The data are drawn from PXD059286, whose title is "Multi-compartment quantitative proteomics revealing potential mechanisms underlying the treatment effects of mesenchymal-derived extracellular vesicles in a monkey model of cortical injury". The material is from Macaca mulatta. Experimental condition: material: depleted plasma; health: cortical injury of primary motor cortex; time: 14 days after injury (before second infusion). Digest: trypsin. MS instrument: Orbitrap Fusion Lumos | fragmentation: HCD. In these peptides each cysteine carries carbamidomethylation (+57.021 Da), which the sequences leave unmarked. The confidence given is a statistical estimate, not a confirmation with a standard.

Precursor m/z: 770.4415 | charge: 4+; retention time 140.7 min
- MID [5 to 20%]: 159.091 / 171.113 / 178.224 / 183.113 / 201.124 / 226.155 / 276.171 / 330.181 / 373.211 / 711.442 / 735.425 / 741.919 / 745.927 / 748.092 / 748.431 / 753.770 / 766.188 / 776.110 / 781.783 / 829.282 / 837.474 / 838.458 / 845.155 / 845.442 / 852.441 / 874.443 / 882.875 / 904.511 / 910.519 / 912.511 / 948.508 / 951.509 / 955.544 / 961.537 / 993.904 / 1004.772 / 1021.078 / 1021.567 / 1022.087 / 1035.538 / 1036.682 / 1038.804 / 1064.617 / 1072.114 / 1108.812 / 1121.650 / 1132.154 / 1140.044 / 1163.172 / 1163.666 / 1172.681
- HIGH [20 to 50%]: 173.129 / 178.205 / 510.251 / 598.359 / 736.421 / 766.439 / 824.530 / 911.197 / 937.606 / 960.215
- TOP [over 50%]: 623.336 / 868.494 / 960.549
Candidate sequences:
* VTFKANRPFLVFIREVPLNTIIFMGR	0.90
Calculated monoisotopic mass: 3077.7365 Da
Precursor error: +0.1 ppm
Explained intensity: 53%
Backbone bonds with an ion: 9 of 25
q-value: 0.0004
Precursor neutral mass: 3077.737 Da
Residues whose order the peaks leave open: A5-L18, F23-R26
What each peak is: [(173.129, "a2"), (183.113, "b2-H2O"), (201.124, "b2"), (330.181, "b3-H2O"), (510.251, "y4"), (623.336, "y5"), (736.421, "y6"), (748.092, "b19 3+"), (748.431, "b19 3+ isotope"), (766.188, "p-NH3 4+"), (766.439, "p-NH3 4+ isotope"), (781.783, "b20 3+"), (837.474, "y7"), (868.494, "y22 3+"), (911.197, "y23 3+"), (951.509, "y8"), (960.215, "y24 3+"), (960.549, "y24 3+ isotope"), (993.904, "y25 3+"), (1064.617, "b18 2+"), (1121.650, "b19 2+"), (1163.172, "b20-H2O 2+"), (1163.666, "b20-NH3 2+")]
Likely interfering peptide: VAEGTQVLELPFKGDDITMVLILPKPEK/4 at m/z 770.93, with b2 171.113, y3 373.211, y5 598.359, y6 711.442, y7 824.530, y8 937.606, y9 1036.682